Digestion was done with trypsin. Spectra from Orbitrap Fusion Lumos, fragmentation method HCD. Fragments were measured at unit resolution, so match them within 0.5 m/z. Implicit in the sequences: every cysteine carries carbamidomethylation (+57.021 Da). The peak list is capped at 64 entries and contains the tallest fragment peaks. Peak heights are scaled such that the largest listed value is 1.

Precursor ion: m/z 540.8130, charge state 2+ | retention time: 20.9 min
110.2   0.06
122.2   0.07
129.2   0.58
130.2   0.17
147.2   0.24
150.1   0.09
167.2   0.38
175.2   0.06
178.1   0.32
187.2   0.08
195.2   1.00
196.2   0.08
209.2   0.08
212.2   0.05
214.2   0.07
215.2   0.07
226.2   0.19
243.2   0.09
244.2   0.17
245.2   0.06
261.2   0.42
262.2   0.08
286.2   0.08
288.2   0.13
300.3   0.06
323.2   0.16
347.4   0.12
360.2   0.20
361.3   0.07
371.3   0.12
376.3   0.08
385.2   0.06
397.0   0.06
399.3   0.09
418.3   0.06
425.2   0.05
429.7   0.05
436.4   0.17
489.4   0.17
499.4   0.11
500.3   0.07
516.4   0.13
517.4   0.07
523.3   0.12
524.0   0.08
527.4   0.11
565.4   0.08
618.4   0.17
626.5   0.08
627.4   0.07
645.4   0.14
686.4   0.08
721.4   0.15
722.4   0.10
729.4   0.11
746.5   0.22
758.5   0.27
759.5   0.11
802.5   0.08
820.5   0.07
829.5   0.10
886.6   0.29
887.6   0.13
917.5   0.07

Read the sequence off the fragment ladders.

A neutral mass of 1079.611 Da follows from the precursor at m/z 540.8130 with charge 2+.

y-ion ladder, read starting at the C-terminus, from H2O plus a proton (19.018):
y1 147.2: +128.2 = K/Q
y2 261.2: +114.0 = N
y3 360.2: +99.0 = V
y? 516.4: +156.2 = a gap that could be R, or G + V
y? 645.4: +129.0 = E
y? 758.5: +113.1 = L/I
y? 886.6: +128.1 = K/Q
Interval from the last y ion to the full peptide (MH+): 194.0 = a gap that could be G + H, or P + P

b series read N-terminus first; origin at a proton (1.007):
b2 195.2: +194.2 = a gap that could be G + H, or P + P
b3 323.2: +128.0 = K/Q
b4 436.4: +113.2 = L/I
b5 565.4: +129.0 = E
b? 721.4: +156.0 = a gap that could be R, or G + V
b? 820.5: +99.1 = V
What is left from the last b ion to MH+ less water: 242.1 = a gap that could be E + L/I, or K/Q + N

Partial sequence: <194.2>(K/Q)LE<156.0>VN(K/Q). L = Leu or Ile.

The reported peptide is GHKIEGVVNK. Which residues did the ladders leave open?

GH accounts for the 194.2 gap (calc. 194.080).
GV accounts for the 156.0 gap (calc. 156.090).
The peptide's calculated mass is 1079.609 Da.

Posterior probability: 0.99
Fragment assignments:
- y1, 147.2
- y2, 261.2
- y3, 360.2
- y5, 516.4
- y6, 645.4
- y7, 758.5
- y8, 886.6
- b2, 195.2
- b3, 323.2
- b4, 436.4
- b5, 565.4
- b7, 721.4
- b8, 820.5
- y1-H2O, 129.2
- y2-H2O, 243.2
- y2-NH3, 244.2
- y5-NH3, 499.4
- b4-H2O, 418.3
- b8-H2O, 802.5
- b9-NH3, 917.5
- a2, 167.2
- H immonium, 110.2
- y3 iso1, 361.3
- y7 iso1, 759.5
- y8 iso1, 887.6